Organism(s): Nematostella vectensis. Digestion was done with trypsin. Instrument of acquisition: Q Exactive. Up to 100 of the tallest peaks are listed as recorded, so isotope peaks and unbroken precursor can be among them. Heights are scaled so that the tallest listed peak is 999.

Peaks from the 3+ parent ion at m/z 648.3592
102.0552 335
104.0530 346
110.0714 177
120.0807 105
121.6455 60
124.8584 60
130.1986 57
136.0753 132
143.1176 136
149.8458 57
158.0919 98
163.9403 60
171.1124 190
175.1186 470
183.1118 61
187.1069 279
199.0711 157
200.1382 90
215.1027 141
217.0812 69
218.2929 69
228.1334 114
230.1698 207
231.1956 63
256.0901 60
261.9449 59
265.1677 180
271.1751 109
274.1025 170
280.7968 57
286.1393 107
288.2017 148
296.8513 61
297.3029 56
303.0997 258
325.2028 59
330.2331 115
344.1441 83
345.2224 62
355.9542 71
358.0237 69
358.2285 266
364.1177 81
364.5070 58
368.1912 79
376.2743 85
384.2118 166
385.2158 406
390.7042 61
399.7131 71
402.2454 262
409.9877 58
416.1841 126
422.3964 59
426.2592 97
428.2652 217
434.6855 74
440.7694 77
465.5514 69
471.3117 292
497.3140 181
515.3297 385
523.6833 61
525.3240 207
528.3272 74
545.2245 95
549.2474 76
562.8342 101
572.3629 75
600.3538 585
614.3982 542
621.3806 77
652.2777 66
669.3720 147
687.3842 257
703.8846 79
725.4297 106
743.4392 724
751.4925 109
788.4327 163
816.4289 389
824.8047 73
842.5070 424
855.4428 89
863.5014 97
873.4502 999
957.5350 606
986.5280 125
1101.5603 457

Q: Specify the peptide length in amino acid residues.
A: The peptide has 15 residues.

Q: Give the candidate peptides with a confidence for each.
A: [TMT6plex]-QLESEGIDVEVLNLR
Confidence: 0.99
Also possible: -

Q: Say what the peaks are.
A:
y1 +R 175.12
y2 +L 288.20
y3 +N 402.25
y4 +L 515.33
y5 +V 614.40
y6 +E 743.44
y7 +V 842.51
y8 +D 957.54
b1 +[TMT6plex]-Q 358.23
b2 +L 471.31
b3 +E 600.35
b4 +S 687.38
b5 +E 816.43
b6 +G 873.45
b7 +I 986.53
b8 +D 1101.56
y1-NH3 158.09
y2-NH3 271.18
y3-NH3 385.22
y6-H2O 725.43
b4-H2O 669.37
b6-H2O 855.44
a1 330.23
a3 572.36
a5 788.43
int(GI-CO) 143.12
int(GI) 171.11
int(DV-CO) 187.11
int(ES-H2O) 199.07
int(LN-CO) 200.14
int(DV) 215.10
int(ES) 217.08
int(LN) 228.13
int(SEG-H2O) 256.09
int(SEG) 274.10
int(GID) 286.14
int(DVE) 344.14
immonium E 102.06
intact tag 230.17

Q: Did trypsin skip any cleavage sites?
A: The peptide contains none.